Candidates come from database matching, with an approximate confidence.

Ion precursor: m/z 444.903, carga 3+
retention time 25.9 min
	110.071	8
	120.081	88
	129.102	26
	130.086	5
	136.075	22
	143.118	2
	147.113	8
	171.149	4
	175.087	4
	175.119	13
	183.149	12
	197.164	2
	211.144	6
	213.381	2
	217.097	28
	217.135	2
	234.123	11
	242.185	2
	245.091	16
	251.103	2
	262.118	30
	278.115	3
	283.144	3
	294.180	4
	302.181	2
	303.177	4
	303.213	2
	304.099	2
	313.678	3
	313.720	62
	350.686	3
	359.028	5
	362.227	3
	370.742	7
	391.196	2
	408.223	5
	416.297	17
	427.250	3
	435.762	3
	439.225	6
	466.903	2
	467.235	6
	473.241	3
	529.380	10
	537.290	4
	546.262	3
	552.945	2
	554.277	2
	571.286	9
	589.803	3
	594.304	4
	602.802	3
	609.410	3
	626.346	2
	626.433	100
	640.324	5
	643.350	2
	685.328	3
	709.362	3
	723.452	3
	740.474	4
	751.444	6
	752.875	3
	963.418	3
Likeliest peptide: KLKDYNYNFK
Probability: 0.99
Calculated monoisotopic mass: 1331.6874 Da
Backbone bonds with an ion: 8 of 9
Matched peaks: 147.113 [y1], 294.180 [y2], 408.223 [y3], 571.286 [y4], 685.328 [y5], 963.418 [y7], 546.262 [y8 2+], 602.802 [y9 2+], 242.185 [b2], 129.102 [y1-H2O], 130.086 [y1-NH3], 391.196 [y3-NH3], 439.225 [p-NH3 3+], 120.081 [imm F], 136.075 [imm Y]

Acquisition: The sample was prepared from Maribacter sp. MAR_2009_72. Sample details: strain: MAR_2009_72 (DSM 29384); material: cells; medium: HaHa_100V with 0.3 g/L casamino acids; treatment: galactose; dose: 2 g/L; time: harvest at OD600 0.25. Proteolysis: trypsin. Acquisition details: instrument Q Exactive HF, fragmentation HCD.